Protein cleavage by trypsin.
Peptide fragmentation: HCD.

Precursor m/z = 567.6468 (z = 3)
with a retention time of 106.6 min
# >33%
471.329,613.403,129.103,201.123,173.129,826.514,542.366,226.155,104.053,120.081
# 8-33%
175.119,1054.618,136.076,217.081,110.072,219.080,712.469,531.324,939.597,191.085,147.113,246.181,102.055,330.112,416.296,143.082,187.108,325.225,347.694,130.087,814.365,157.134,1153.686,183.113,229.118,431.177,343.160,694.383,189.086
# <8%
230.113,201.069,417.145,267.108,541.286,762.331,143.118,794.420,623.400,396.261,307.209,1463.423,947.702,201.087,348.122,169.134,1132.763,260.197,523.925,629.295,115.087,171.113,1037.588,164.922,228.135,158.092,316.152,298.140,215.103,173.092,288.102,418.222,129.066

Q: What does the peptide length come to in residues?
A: Residue count: 16.

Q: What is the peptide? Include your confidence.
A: {"ISMSEVDLNVAAPKVK": "99%"}

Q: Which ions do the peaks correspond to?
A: y1 147.113, y2 246.181, y4 471.329, y5 542.366, y6 613.403, y6^2+ 307.209, y7 712.469, y8 826.514, y9 939.597, y10 1054.618, y11 1153.686, y15^2+ 794.420, b2 201.123, b7 762.331, y1-18 129.103, y1-17 130.087, y10-17 1037.588, b2-18 183.113, b6-18 629.295, a2 173.129, int(AA-28) 115.087, int(AA) 143.082, int(VA-28) 143.118, int(VA) 171.113, int(VD-28) 187.108, int(SE-28) 189.086, int(SM-28) 191.085, int(SM-18) 201.069, int(VD) 215.103, int(SE) 217.081, int(SM) 219.080, int(PK) 226.155, int(LN) 228.135, int(EV) 229.118, int(SEV-18) 298.140, int(SEV) 316.152, int(PKV) 325.225, int(MSE-18) 330.112, int(DLN) 343.160, int(MSE) 348.122, int(APKV) 396.261, int(SEVD) 431.177, imm(E) 102.055, imm(M) 104.053

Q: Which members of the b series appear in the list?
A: b2 and b7.